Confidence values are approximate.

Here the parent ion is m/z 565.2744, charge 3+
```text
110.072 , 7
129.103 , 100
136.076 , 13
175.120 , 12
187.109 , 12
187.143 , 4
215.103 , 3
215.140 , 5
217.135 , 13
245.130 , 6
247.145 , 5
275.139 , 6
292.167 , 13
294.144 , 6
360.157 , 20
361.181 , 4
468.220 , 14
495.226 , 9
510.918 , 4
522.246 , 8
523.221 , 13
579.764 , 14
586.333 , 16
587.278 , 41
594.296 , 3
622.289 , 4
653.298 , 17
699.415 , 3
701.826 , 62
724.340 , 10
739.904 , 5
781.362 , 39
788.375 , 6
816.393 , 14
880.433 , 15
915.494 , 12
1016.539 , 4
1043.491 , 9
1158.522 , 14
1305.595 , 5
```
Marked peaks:
110.07	imm(H)
136.08	imm(Y)
175.12	y1
217.14	int(PF-CO)
245.13	int(PF)
275.14	b2-NH3
292.17	b2
294.14	y5(2+)
360.16	int(PFD)
361.18	y3
468.22	y12(3+)
510.92	y13(3+)
522.25	y9(2+)
523.22	int(PFDY)
579.76	y10(2+)
587.28	y5
622.29	int(PFDYV)
653.30	y11(2+)
701.83	y12(2+)
724.34	y6
781.36	y7
880.43	y8
1043.49	y9
1158.52	y10
1305.60	y11
Best hit: YKPFDYVGHPEADR
Posterior probability: 0.99
Lower-ranked matches: none
PTMs: none | Calculated monoisotopic mass: 1692.7896 Da | Mass error: +6.9 ppm | Share of listed intensity explained: 64% | Bonds covered: 11 of 13 | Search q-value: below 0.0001 | Protein match: Pyruvate:ferredoxin oxidoreductase (poR, Q726T1) | Protein's organism: Nitratidesulfovibrio vulgaris | Precursor neutral mass: 1692.801 Da | Stretches of unproven order: P10-E11, A12-D13
Further peaks fit a co-eluting peptide: ITSEIPNVTR (2+), giving b2 215.14, y5 586.33, y6 699.42, y8 915.49, y9 1016.54

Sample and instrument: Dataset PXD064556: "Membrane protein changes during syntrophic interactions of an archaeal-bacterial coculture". Species in the dataset: Nitratidesulfovibrio vulgaris str. Hildenborough and Methanococcus maripaludis S2. Sample details: material: whole cells; medium: CCMA medium, anaerobic, 37 °C; time: stationary phase. Digestion of the proteins employed trypsin. Fragmentation was carried out by HCD, with Orbitrap Exploris 480 as the instrument.